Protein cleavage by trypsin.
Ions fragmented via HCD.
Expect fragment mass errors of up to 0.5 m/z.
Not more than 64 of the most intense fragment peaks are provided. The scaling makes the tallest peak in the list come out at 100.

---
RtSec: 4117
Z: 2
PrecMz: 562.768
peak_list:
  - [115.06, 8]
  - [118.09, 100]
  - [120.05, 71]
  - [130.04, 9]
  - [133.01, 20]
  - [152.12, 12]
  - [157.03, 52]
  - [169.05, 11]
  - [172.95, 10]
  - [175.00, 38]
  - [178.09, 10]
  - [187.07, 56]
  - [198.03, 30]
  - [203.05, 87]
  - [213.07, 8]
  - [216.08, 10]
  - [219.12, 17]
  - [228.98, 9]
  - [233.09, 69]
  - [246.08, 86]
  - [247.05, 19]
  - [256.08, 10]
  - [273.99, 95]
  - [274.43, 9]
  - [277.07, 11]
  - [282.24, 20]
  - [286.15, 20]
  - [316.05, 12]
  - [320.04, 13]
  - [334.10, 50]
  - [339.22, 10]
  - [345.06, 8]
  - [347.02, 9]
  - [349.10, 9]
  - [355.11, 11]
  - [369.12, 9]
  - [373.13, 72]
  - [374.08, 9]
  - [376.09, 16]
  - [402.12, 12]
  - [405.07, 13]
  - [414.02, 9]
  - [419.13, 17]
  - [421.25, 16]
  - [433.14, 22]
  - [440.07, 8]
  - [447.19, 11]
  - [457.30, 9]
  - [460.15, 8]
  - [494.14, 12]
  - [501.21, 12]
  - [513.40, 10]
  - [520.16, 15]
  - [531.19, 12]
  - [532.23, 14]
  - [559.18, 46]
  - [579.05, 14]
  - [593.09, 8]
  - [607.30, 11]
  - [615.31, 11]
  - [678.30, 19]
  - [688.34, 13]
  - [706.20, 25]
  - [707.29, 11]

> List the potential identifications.
C(cam)LVGEFVSDV
How sure: almost certain, 99%

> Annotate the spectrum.
118.09	y1
120.05	imm(F)
133.01	a1
233.09	y2
246.08	a2
256.08	b2-18
273.99	b2
320.04	y3
345.06	a3
355.11	b3-18
373.13	b3
374.08	b3 13C
402.12	a4
419.13	y4
559.18	b5
706.20	b6
707.29	b6 13C

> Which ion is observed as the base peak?
m/z 118.09 = y1; the last residue (V), charge 1+.

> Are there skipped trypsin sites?
Zero missed sites.